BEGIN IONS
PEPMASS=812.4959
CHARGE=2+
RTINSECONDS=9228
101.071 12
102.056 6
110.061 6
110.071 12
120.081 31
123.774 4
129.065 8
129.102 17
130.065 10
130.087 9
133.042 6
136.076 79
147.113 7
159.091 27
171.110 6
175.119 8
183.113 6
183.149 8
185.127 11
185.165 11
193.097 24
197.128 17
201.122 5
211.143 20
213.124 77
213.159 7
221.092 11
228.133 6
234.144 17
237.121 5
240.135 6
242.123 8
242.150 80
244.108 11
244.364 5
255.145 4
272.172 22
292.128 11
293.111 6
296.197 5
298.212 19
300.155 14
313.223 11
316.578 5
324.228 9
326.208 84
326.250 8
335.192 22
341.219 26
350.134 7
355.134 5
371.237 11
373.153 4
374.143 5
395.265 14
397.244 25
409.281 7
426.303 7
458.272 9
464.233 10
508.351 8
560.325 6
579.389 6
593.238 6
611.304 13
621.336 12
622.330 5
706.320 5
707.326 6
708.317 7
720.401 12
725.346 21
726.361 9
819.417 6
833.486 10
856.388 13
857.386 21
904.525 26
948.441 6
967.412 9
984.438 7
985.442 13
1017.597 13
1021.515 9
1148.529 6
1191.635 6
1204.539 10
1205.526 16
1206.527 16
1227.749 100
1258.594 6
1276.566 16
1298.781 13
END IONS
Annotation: y11 (1227.749), b3 (326.208), Y immonium (136.076), b2 (213.124), y8 (904.525), b4 (397.244), y2 (272.172), a3 (298.212), int LAPL (395.265), y12 (1298.781), y5 (621.336), y6 (720.401), a2 (185.127), y3 (371.237), y7 (833.486), int PLI (324.228), y4 (458.272), y1 (175.119), int PLIAL (508.351), y2-NH3 (255.145)
Proposed peptide: [Acetyl]-AVLAPLIALVYSVPR
Probability correct: 99%
Calculated monoisotopic mass: 1622.9760 Da | Precursor mass error: +0.8 ppm | Explained intensity: 40% | Cleavages seen: 11 of 14 | Protein match: Thioredoxin-related transmembrane protein 2 (Tmx2, Q9D710) | Residues: 2-16 | Organism: Mus musculus | Precursor neutral mass: 1622.977 Da | Stretches of unproven order: A1-V2, P5-I7
Likely interfering peptide: GALVLGYEGWLAGYQMNFETSK (3+, m/z 812.06): b2 (129.065), y1 (147.113), y2 (234.144), b3 (242.150), y3 (335.192), b4 (341.219), y4 (464.233), y5 (611.304), y6 (725.346), y7 (856.388), y8 (984.438)

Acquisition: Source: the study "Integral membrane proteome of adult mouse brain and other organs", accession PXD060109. Taxon: Mus musculus. Enzymatic digestion was performed using trypsin.